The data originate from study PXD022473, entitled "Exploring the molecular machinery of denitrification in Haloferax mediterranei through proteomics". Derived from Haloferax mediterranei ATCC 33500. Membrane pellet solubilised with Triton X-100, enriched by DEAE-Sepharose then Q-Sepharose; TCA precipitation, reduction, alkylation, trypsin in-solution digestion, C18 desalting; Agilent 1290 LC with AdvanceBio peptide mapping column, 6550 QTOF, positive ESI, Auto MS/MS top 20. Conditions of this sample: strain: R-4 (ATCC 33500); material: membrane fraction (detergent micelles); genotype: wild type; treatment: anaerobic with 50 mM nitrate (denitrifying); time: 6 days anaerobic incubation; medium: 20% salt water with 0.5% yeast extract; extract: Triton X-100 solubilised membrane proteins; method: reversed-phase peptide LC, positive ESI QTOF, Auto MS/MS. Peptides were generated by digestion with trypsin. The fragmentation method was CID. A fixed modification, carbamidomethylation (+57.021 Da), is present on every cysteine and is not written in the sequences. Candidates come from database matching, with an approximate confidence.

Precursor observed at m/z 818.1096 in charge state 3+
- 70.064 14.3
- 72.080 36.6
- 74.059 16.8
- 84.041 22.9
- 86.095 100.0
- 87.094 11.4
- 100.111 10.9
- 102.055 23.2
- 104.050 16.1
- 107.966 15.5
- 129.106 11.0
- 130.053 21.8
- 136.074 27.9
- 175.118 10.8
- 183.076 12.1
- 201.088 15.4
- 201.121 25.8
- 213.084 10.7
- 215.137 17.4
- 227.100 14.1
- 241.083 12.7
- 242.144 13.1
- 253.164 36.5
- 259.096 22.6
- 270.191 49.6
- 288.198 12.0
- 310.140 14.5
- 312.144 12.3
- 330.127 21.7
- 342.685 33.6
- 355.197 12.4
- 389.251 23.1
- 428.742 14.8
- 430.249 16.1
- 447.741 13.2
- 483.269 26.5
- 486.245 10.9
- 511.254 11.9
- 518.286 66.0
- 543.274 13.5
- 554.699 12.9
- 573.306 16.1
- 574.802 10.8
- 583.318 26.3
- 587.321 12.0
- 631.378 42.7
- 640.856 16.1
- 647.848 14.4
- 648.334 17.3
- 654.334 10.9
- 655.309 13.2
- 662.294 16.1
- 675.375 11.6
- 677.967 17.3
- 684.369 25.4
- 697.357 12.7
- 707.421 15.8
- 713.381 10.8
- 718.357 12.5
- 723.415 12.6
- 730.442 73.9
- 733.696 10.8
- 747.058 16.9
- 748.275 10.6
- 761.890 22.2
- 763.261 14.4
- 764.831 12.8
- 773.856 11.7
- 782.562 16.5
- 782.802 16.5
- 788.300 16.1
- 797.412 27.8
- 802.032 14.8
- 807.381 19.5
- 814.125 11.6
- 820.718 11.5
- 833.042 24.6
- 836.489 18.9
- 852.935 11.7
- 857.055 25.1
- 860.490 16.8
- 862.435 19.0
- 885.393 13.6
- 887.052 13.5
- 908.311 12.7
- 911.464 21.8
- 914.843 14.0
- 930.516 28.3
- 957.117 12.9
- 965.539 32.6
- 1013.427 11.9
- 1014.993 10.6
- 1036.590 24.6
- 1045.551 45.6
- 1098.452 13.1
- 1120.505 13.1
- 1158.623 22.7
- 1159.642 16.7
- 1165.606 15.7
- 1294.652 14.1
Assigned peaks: y1 at 175.12 | y2 at 288.20 | y3 at 389.25 | y4 at 518.29 | y5 at 631.38 | y6 at 730.44 | y7++ at 430.25 | y8 at 930.52 | y9 at 1045.55 | y10 at 1158.62 | b2 at 270.19 | b6 at 723.42 | b7 at 836.49 | b8 at 965.54 | b8++ at 483.27 | b9 at 1036.59 | b10 at 1165.61 | b10++ at 583.32 | b11 at 1294.65 | b11++ at 647.85 | b13++ at 761.89 | b14++ at 797.41 | b16++ at 911.46 | b2-NH3 at 253.16 | b10-NH3++ at 574.80 | b15-H2O++ at 852.94 | EA-H2O internal at 183.08 | EA internal at 201.09 | TL internal at 215.14 | EAE internal at 330.13 | imm(P) at 70.06 | imm(V) at 72.08 | imm(T) at 74.06 | imm(L/I) at 86.10 | imm(E) at 102.06
Putative peptide: IRPQLDLEAEEIDAEVLETLR
Estimated probability: 99%
Mods: none
Chemical formula: C106H178N28O38
Calculated mass: 2451.2857 Da
Precursor error: +8.7 ppm
Backbone bonds with an ion: 16 of 20
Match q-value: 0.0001
Protein: AAA family ATPase (spoVK, I3R831)
Taxon: Haloferax mediterranei
Neutral mass: 2451.307 Da
Stretches of unproven order: I1-R2, P3-D6